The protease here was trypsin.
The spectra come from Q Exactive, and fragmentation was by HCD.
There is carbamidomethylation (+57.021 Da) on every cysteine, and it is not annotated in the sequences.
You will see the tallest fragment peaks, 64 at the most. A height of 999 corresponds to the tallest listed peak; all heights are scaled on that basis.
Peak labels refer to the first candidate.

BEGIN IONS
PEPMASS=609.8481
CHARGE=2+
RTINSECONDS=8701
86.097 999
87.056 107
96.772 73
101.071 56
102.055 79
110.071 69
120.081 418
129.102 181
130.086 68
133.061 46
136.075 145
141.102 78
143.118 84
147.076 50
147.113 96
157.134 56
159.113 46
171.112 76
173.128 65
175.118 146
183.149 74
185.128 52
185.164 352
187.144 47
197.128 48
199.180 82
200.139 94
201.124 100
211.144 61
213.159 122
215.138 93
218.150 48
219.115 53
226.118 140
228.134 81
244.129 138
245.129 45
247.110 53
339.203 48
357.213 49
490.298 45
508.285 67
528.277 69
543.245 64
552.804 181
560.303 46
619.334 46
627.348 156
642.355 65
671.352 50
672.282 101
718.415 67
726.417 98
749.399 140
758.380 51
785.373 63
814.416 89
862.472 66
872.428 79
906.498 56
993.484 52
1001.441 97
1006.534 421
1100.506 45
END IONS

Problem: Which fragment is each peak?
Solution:
- imm. L/I, 86.10
- y1, 175.12
- a2, 185.16
- b2, 213.16
- b4-H2O, 339.20
- b4, 357.21
- y4, 490.30
- y6, 749.40
- y7, 862.47
- y9, 1006.53

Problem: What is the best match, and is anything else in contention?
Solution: {"VIGSLCVLTTR": "99%"}

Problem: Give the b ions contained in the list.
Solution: b2 and b4.